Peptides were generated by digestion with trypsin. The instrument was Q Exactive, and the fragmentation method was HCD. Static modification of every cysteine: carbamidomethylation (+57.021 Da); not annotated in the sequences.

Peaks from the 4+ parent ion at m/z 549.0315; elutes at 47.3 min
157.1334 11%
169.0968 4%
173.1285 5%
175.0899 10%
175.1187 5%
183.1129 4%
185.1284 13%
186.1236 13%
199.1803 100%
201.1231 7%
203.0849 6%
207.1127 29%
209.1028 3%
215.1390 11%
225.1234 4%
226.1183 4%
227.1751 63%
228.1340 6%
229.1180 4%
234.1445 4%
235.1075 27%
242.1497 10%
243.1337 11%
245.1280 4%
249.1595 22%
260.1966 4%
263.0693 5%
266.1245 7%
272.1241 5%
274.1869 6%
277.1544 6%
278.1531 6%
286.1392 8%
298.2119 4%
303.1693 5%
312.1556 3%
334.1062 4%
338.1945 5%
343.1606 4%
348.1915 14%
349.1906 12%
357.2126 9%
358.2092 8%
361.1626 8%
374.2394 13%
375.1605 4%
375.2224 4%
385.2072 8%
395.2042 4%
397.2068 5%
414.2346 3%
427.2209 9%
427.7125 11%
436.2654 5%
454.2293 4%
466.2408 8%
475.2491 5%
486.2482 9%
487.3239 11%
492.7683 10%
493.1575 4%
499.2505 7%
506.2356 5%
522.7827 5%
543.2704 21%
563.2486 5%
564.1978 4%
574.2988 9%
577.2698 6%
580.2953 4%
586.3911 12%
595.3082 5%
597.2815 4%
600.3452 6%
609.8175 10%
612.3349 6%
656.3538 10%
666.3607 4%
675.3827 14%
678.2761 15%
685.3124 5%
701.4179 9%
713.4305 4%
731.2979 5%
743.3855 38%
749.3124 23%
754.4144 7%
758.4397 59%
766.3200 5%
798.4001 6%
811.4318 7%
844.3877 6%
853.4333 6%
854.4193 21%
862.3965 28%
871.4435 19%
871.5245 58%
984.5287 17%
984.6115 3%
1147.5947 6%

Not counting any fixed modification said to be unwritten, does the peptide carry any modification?
Yes, modified as follows: oxidation on M5.

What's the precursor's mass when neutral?
A neutral mass of 2192.097 Da follows from (m/z − 1.00728) × 4.

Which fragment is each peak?
169.0968 b2-NH3, 186.1236 b2, 266.1245 int GHA, 278.1531 y2, 298.2119 int ALI, 334.1062 int M[Oxidation]DA, 348.1915 int IAY, 349.1906 y3, 375.1605 b7²⁺, 395.2042 int SLGH, 427.2209 y8-H2O²⁺, 427.7125 y8-NH3²⁺, 486.2482 y4, 492.7683 y9²⁺, 493.1575 int TEM[Oxidation]D, 499.2505 b5-CH4SO, 543.2704 y5, 563.2486 b5, 574.2988 y10²⁺, 609.8175 y11²⁺, 656.3538 y6, 666.3607 y12²⁺, 678.2761 b6, 685.3124 b7-CH4SO, 731.2979 b7-H2O, 743.3855 y7, 749.3124 b7, 798.4001 b8-CH4SO, 844.3877 b8-H2O, 853.4333 y8-H2O, 862.3965 b8, 871.4435 y8, 984.5287 y9, 1147.5947 y10

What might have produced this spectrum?
GKTEM[Oxidation]DALIAYLQSLGHAMK (very high, 99%)
Likely interfering peptide: LLIGDVINIK [z=2] - 227.1751 b2, 260.1966 y2, 374.2394 y3, 487.3239 y4, 586.3911 y5, 701.4179 y6, 758.4397 y7, 871.5245 y8, 984.6115 y9